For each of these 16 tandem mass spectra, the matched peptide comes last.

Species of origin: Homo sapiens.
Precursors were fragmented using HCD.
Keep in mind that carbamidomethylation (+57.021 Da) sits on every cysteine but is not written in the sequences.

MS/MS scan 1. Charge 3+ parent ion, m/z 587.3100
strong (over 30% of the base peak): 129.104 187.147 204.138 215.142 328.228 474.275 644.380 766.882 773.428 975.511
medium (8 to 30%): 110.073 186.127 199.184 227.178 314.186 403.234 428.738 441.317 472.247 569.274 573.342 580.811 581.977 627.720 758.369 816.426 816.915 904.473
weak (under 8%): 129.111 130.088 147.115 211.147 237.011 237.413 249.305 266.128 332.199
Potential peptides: {"[Acetyl]-EETVRKAMEAVAAQGK": "firm"}
Ion assignments: y1 147.115 | y2 204.138 | y3 332.199 | y4 403.234 | y5 474.275 | y6 573.342 | y7 644.380 | y8 773.428 | y9 904.473 | y10 975.511 | b7 2+ 428.738 | y1-H2O 129.104 | y1-NH3 130.088 | y2-H2O 186.127 | y7-NH3 2+ 314.186

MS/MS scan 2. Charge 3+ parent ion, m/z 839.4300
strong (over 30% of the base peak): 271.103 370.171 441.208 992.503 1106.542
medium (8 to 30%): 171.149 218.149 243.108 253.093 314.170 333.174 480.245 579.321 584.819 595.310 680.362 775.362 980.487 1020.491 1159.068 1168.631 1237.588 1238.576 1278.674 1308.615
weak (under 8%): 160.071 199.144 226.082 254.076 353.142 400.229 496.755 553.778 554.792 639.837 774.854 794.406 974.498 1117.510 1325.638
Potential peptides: {"[Acetyl]-RLIGDAAKNQVAMNPTNTVFDAK": "good", "RLIGDAAK[Acetyl]NQVAMNPTNTVFDAK": "speculative"}
Ion assignments for the first candidate: y2 218.149 | y3 333.174 | y4 480.245 | y5 579.321 | y6 680.362 | y7 794.406 | y9 992.503 | y9 2+ 496.755 | y10 1106.542 | y10 2+ 553.778 | y11 1237.588 | y12 1308.615 | y9-H2O 974.498

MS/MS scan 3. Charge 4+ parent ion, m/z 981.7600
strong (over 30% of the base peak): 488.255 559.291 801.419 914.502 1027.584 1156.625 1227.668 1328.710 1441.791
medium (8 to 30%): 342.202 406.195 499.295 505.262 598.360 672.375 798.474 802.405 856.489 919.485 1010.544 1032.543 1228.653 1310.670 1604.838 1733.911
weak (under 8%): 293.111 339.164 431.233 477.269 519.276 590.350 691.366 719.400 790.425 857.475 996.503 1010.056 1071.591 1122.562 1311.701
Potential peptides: {"RKGNYAERVGAGAPVYM[Oxidation]AAVLEYLTAEILELAGNAAR": "good"}
Ion assignments: y4 431.233 | y5 488.255 | y6 559.291 | y7 672.375 | y8 801.419 | y9 914.502 | y10 1027.584 | y11 1156.625 | y12 1227.668 | y13 1328.710 | y14 1441.791 | y16 1733.911 | int(EY) 293.111 | int(VLE) 342.202 | int(LEY) 406.195 | int(VLEY) 505.262 | int(LEYL) 519.276

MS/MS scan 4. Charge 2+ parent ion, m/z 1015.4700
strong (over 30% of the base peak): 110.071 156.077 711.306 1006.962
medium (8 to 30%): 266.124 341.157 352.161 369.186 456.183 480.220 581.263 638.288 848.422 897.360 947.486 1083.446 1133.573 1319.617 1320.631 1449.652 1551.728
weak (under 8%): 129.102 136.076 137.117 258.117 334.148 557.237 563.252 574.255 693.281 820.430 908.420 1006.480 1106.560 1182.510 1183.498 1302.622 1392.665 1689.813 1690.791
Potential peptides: {"VDHQTGPIVWGEPGTN[Deamidated]GQH": "firm"}
Ion assignments: y1 156.077 | y3 341.157 | y4 456.183 | y5 557.237 | y7 711.306 | y9 897.360 | y10 1083.446 | y11 1182.510 | y13 1392.665 | y14 1449.652 | y17 2+ 908.420 | b3 352.161 | b4 480.220 | b5 581.263 | b6 638.288 | b8 848.422 | b9 947.486 | b10 1133.573 | b12 1319.617 | b16 1689.813 | y2-H2O 266.124 | b3-H2O 334.148 | b5-H2O 563.252 | b12-NH3 1302.622 | a8 820.430 | prec-H2O 2+ 1006.480 | prec-NH3 2+ 1006.962 | imm. H 110.071 | b12 M+1 1320.631

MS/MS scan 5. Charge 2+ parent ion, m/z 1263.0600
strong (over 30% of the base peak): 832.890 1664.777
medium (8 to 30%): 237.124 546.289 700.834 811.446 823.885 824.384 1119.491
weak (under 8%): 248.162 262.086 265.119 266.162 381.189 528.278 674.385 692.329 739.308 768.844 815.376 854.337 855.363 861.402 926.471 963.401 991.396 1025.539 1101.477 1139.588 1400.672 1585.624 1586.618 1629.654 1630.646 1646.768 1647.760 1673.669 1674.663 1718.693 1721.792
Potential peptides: {"[Acetyl]-PSSNFGTQTYTCNVDHKPSNTK": "good"}
Ion assignments: y2 248.162 | y5 546.289 | y6 674.385 | y7 811.446 | y8 926.471 | y9 1025.539 | y10 1139.588 | y12 1400.672 | y12 2+ 700.834 | y14 1664.777 | y14 2+ 832.890 | y5-H2O 528.278 | y12-NH3 2+ 692.329 | y14-H2O 1646.768 | y14-NH3 1647.760 | y14-H2O 2+ 823.885 | y14-NH3 2+ 824.384 | int(TY-CO) 237.124 | int(TC) 262.086 | int(TY) 265.119 | int(HK) 266.162 | int(DHK) 381.189

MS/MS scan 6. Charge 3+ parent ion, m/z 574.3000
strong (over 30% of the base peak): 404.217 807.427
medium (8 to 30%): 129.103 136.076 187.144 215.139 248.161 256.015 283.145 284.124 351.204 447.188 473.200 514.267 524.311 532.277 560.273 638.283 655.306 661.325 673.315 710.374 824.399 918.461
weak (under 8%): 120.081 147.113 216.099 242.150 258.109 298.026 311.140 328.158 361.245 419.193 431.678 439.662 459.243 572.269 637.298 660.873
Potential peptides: {"NTQEVTLQPGEYITK": "firm"}
Ion assignments: y1 147.113 | y2 248.161 | y3 361.245 | y4 524.311 | y6 710.374 | y7 807.427 | y7 2+ 404.217 | b2 216.099 | b4 473.200 | b5 572.269 | b6 673.315 | y1-H2O 129.103 | y8-NH3 918.461 | y8-H2O 2+ 459.243 | b6-H2O 655.306 | int(TL-CO) 187.144 | int(TL) 215.139 | int(LQ) 242.150 | int(QE) 258.109 | int(PGE) 284.124 | int(PGEY) 447.188 | int(PGEYI) 560.273 | int(PGEYIT) 661.325 | imm. Y 136.076

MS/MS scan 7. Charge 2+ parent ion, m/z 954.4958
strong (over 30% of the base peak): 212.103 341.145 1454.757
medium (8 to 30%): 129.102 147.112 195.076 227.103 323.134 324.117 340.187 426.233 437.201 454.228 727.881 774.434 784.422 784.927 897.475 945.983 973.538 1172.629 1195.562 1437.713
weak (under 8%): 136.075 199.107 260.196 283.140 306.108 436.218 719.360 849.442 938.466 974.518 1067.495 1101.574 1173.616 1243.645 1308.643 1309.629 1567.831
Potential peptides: {"NPELPNAAQAQKEEQLK": "firm"}
Ion assignments: y1 147.112 | y2 260.196 | y6 774.434 | y8 973.538 | y9 1101.574 | y10 1172.629 | y13 1454.757 | y13 2+ 727.881 | y14 1567.831 | y14 2+ 784.422 | y16 2+ 897.475 | b2 212.103 | b3 341.145 | b4 454.228 | y1-H2O 129.102 | y13-NH3 1437.713 | y13-NH3 2+ 719.360 | b2-NH3 195.076 | b3-H2O 323.134 | b3-NH3 324.117 | b4-H2O 436.218 | b4-NH3 437.201 | a4 426.233 | prec-NH3 2+ 945.983 | int(PE-CO) 199.107 | int(PE) 227.103 | int(PNA) 283.140 | int(PEL) 340.187 | y14 2+ M+1 784.927

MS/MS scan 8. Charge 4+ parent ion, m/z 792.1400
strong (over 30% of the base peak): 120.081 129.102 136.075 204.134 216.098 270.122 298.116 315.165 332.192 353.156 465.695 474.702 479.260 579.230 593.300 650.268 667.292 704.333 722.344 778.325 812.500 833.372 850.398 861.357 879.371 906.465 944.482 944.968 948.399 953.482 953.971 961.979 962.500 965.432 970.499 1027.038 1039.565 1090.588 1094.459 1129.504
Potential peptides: {"KM[Oxidation]AQTNPTPGSLGPWKITIYDQENFQGK": "good"}
Ion assignments: y2 204.134 | y3 332.192 | y4 479.260 | y5 593.300 | y6 722.344 | y7 850.398 | y8 965.432 | y1-H2O 129.102 | y3-NH3 315.165 | y6-H2O 704.333 | y7-NH3 833.372 | y8-NH3 948.399 | y8-NH3 2+ 474.702 | y16-H2O 2+ 953.482 | y16-NH3 2+ 953.971 | int(TN) 216.098 | imm. F 120.081 | imm. Y 136.075

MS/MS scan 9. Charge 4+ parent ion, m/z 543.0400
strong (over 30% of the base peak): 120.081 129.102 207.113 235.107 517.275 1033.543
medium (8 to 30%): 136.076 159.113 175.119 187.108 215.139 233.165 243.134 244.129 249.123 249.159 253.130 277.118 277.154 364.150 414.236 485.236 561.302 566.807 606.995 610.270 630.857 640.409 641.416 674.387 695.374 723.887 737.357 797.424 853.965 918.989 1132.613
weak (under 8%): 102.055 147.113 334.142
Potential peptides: {"VSFELFADKVPKTAENFRA": "good"}
Ion assignments: y9 1033.543 | y9 2+ 517.275 | y10 1132.613 | y10 2+ 566.807 | y11 2+ 630.857 | y13 2+ 723.887 | y14 2+ 797.424 | y15 2+ 853.965 | b2 187.108 | a2 159.113 | int(SF-CO) 207.113 | int(EL-CO) 215.139 | int(SF) 235.107 | int(EL) 243.134 | int(DK) 244.129 | int(FE-CO) 249.123 | int(FE) 277.118 | int(FAD) 334.142 | int(SFE) 364.150 | int(ADKV) 414.236 | imm. E 102.055 | imm. F 120.081

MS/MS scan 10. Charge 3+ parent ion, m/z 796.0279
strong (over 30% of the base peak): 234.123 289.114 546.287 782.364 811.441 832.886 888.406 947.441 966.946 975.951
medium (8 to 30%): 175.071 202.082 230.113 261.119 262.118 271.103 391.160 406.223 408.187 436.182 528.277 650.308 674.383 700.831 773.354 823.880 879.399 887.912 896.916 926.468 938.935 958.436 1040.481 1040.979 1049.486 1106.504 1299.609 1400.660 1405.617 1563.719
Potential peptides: {"SSNFGTQTYTCNVDHKPSNTK": "firm"}
Ion assignments: y5 546.287 | y6 674.383 | y7 811.441 | y7 2+ 406.223 | y8 926.468 | y11 1299.609 | y11 2+ 650.308 | y12 1400.660 | y12 2+ 700.831 | y13 1563.719 | y13 2+ 782.364 | y14 2+ 832.886 | y15 2+ 896.916 | y16 2+ 947.441 | y17 2+ 975.951 | y18 2+ 1049.486 | y19 2+ 1106.504 | b2 175.071 | b3 289.114 | b4 436.182 | y5-H2O 528.277 | y13-H2O 2+ 773.354 | y14-H2O 2+ 823.880 | y15-H2O 2+ 887.912 | y15-NH3 2+ 888.406 | y16-NH3 2+ 938.935 | y17-H2O 2+ 966.946 | y18-H2O 2+ 1040.481 | y18-NH3 2+ 1040.979 | b3-H2O 271.103 | a3 261.119 | a4 408.187 | int(SN) 202.082 | int(TQ) 230.113 | int(NF-CO) 234.123 | int(NF) 262.118

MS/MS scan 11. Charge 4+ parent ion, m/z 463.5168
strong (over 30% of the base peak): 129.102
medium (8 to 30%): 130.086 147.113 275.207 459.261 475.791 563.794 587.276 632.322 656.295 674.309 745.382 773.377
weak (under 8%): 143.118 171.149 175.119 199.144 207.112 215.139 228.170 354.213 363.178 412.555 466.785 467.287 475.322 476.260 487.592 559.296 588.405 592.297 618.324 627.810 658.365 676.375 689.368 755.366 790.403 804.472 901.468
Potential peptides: {"VSREDSVKPGAHLTVKK": "firm"}
Ion assignments: y1 147.113 | y2 275.207 | y4 475.322 | y5 588.405 | y9 2+ 475.791 | b5 587.276 | b6 674.309 | b7 773.377 | b8 901.468 | b11 2+ 563.794 | b12 2+ 632.322 | y1-H2O 129.102 | y1-NH3 130.086 | y9-H2O 2+ 466.785 | b6-H2O 656.295 | b7-H2O 755.366 | a7 745.382 | prec-NH3 4+ 459.261 | int(LT) 215.139 | int(VK) 228.170 | int(KPGA) 354.213 | int(PGAH) 363.178 | int(PGAHL) 476.260

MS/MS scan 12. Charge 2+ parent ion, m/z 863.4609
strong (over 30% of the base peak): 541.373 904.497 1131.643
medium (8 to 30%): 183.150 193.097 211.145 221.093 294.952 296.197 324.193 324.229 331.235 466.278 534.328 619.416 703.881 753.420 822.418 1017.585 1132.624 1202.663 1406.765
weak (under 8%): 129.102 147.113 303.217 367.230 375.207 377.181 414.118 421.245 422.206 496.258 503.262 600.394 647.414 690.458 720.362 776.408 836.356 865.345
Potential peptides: {"GYVGFANLPNQVYRK": "firm"}
Ion assignments: y1 147.113 | y2 303.217 | y3 466.278 | y7 904.497 | y8 1017.585 | y9 1131.643 | y10 1202.663 | y12 1406.765 | y12 2+ 703.881 | y13 2+ 753.420 | b2 221.093 | b4 377.181 | b8 822.418 | y1-H2O 129.102 | a2 193.097 | int(LP-CO) 183.150 | int(LP) 211.145

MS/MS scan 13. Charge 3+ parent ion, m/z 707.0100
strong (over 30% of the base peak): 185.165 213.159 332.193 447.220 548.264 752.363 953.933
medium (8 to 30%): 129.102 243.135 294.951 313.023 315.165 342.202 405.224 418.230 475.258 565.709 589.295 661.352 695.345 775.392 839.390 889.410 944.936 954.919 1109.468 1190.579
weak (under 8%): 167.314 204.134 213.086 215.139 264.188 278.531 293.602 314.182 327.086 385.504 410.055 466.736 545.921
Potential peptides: {"VLETNDEKDQTANLTN[Deamidated]QGK": "firm"}
Ion assignments: y2 204.134 | y3 332.193 | y4 447.220 | y5 548.264 | y6 661.352 | y7 775.392 | y16 2+ 889.410 | y17 2+ 953.933 | b2 213.159 | b3 342.202 | y1-H2O 129.102 | y3-H2O 314.182 | y3-NH3 315.165 | y17-H2O 2+ 944.936 | a2 185.165 | int(LT) 215.139 | int(LE) 243.135

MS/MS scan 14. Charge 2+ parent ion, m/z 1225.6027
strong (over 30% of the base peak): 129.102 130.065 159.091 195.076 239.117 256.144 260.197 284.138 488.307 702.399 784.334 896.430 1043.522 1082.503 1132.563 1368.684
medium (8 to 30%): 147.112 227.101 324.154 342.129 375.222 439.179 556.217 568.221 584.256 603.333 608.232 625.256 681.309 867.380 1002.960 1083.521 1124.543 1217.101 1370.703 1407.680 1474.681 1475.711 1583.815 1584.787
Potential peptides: {"WPPEDEISKPEVPEDVDLDLK": "firm"}
Ion assignments: y1 147.112 | y2 260.197 | y3 375.222 | y4 488.307 | y5 603.333 | y6 702.399 | y9 1043.522 | y12 1368.684 | y14 1583.815 | y20 2+ 1132.563 | b2 284.138 | b5 625.256 | b7 867.380 | b9 1082.503 | b12 1407.680 | y1-H2O 129.102 | a2 256.144 | prec-NH3 2+ 1217.101 | int(PE) 227.101 | int(PPE) 324.154 | int(PED) 342.129 | int(PPED) 439.179 | int(PPEDE) 568.221 | int(PEDEI) 584.256 | int(PPEDEI) 681.309 | imm. W 159.091

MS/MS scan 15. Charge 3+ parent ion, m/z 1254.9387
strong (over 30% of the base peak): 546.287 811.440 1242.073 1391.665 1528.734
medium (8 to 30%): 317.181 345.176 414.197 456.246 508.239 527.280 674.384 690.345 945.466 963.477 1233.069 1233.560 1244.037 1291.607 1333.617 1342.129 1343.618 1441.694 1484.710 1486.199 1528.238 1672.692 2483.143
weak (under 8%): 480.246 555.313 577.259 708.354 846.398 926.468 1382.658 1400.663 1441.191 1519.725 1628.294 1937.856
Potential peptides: {"SSGLYSLSSVVTVPSSNFGTQTYTCNVDHKPSNTK": "good"}
Ion assignments: y5 546.287 | y6 674.384 | y7 811.440 | y8 926.468 | y12 1400.663 | y22 2483.143 | y22 2+ 1242.073 | y23 2+ 1291.607 | y24 2+ 1342.129 | y25 2+ 1391.665 | y26 2+ 1441.191 | y27 2+ 1484.710 | y28 2+ 1528.238 | y30 2+ 1628.294 | b4 345.176 | b5 508.239 | b7 708.354 | y12-H2O 1382.658 | y22-H2O 2+ 1233.069 | y22-NH3 2+ 1233.560 | y24-NH3 2+ 1333.617 | y28-NH3 2+ 1519.725 | b6-H2O 577.259 | b7-H2O 690.345 | b10-H2O 963.477 | a4 317.181 | a5 480.246 | y26 2+ M+1 1441.694 | y28 2+ M+1 1528.734

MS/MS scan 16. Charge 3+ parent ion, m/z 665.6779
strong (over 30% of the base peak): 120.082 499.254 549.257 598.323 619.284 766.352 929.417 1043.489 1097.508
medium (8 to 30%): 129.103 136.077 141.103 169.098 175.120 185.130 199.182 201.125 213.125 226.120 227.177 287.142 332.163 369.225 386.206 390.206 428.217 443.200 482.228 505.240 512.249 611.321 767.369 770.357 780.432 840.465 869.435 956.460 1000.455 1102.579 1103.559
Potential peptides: {"TAKNAVITVPAYFNDSQR": "good"}
Ion assignments: y1 175.120 | y4 505.240 | y5 619.284 | y6 766.352 | y7 929.417 | y8 1000.455 | y9 1097.508 | y9 2+ 549.257 | int(PA-CO) 141.103 | int(PA) 169.098 | int(TV) 201.125 | int(PAY) 332.163 | imm. F 120.082 | imm. Y 136.077